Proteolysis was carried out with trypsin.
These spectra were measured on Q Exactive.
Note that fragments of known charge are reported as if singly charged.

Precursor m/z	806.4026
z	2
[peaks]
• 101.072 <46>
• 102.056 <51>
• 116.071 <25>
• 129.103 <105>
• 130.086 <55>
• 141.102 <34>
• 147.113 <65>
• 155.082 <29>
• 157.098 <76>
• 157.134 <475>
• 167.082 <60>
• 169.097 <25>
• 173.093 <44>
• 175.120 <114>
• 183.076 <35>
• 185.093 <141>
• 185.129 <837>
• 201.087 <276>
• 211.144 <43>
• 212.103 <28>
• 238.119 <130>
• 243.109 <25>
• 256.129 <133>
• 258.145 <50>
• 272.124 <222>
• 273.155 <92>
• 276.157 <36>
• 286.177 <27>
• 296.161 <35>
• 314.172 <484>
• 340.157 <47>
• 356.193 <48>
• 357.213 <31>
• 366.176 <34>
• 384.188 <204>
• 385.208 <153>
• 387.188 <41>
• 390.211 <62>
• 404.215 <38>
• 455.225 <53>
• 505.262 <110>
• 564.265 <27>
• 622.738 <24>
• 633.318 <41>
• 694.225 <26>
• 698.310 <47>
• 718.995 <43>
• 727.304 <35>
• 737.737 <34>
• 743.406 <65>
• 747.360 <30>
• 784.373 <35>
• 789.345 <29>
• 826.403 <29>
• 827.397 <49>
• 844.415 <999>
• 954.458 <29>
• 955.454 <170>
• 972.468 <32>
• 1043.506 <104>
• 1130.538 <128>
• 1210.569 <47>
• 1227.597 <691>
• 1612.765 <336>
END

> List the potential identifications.
LAEAPSAQPNQTQEK
Confidence: confident

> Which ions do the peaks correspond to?
147.11 is y1 | 276.16 is y2 | 404.22 is y3 | 505.26 is y4 | 633.32 is y5 | 747.36 is y6 | 844.42 is y7 | 972.47 is y8 | 1043.51 is y9 | 1130.54 is y10 | 1227.60 is y11 | 185.13 is b2 | 314.17 is b3 | 385.21 is b4 | 129.10 is y1-H2O | 130.09 is y1-NH3 | 258.15 is y2-H2O | 387.19 is y3-NH3 | 826.40 is y7-H2O | 827.40 is y7-NH3 | 954.46 is y8-H2O | 955.45 is y8-NH3 | 1210.57 is y11-NH3 | 296.16 is b3-H2O | 157.13 is a2 | 286.18 is a3 | 357.21 is a4 | 141.10 is int(AP-CO) | 157.10 is int(PS-CO) | 167.08 is int(PS-H2O) | 169.10 is int(AP) | 173.09 is int(AE-CO) | 183.08 is int(AE-H2O) | 185.09 is int(PS) | 201.09 is int(AE) | 212.10 is int(PN) | 238.12 is int(APS-H2O) | 243.11 is int(NQ) | 256.13 is int(APS) | 272.12 is int(AEA) | 384.19 is int(PSAQ) | 698.31 is int(PNQTQE) | 101.07 is imm. Q | 102.06 is imm. E

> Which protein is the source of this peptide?
Zinc finger homeobox protein 3 (ZFHX3, Q15911), residues 2432 to 2446.

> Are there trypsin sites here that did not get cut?
No.

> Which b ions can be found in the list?
b2, b3 and b4.